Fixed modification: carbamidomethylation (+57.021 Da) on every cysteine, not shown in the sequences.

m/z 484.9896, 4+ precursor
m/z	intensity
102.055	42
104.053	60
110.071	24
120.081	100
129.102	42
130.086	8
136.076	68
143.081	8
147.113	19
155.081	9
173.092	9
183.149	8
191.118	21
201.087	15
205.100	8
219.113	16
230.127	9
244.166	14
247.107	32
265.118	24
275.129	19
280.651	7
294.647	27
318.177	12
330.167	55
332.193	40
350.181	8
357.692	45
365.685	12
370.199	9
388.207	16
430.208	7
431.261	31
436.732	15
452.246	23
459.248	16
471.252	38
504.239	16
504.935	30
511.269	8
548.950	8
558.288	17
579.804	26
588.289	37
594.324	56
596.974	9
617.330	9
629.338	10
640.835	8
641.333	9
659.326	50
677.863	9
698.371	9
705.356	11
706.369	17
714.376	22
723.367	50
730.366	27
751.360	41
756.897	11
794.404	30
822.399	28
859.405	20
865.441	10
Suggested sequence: AYM(+15.99)KGPDHGIHPLAN(+0.98)GGGK, 80%
Measured neutral mass: 1935.929 Da
Assignments:
- 136.076: imm. Y
- 104.053: imm. M
- 357.692: y8++
- 129.102: y1-H2O
- 247.107: b4-NH3++
- 579.804: y12++
- 110.071: imm. H
- 714.376: y8
- 275.129: b5-H2O++
- 147.113: y1
- 504.239: y6
- 318.177: y4
- 705.356: y15-H2O++
- 617.330: y7
- 130.086: y1-NH3
- 511.269: y11++

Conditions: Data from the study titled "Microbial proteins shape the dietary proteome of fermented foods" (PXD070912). Sample conditions: material: tempeh; extract: SDS lysate, S-Trap tryptic peptides. For digestion, trypsin was used. Fragmentation was carried out by HCD, with Orbitrap Exploris 480 as the instrument.